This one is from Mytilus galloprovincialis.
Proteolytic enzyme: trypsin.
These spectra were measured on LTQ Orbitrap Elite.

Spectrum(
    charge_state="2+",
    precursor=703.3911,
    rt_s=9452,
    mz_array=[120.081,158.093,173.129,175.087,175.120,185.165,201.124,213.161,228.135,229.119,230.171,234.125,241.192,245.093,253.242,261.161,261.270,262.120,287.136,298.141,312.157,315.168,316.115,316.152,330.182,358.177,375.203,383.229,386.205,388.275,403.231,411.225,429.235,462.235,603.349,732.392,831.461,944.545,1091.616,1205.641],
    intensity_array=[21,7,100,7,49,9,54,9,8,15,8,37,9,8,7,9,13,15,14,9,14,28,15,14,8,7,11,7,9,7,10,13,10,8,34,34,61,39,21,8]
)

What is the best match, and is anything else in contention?
#1 SLNFLVESIVER (0.99)

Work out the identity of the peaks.
120.081	immonium F
158.093	y1-NH3
173.129	a2
175.120	y1
185.165	int. LV-CO
201.124	b2
213.161	int. LV
228.135	int. LN
229.119	int. VE
234.125	int. NF-CO
261.161	int. FL
262.120	int. NF
287.136	y2-NH3
298.141	b3-NH3
315.168	b3
316.152	int. VES
375.203	int. LNF
386.205	y3-NH3
403.231	y3
429.235	int. LVES
462.235	b4
603.349	y5
732.392	y6
831.461	y7
944.545	y8
1091.616	y9

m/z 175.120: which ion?
What appears at m/z 175.120 is y1, namely the last residue (R), charge 1+.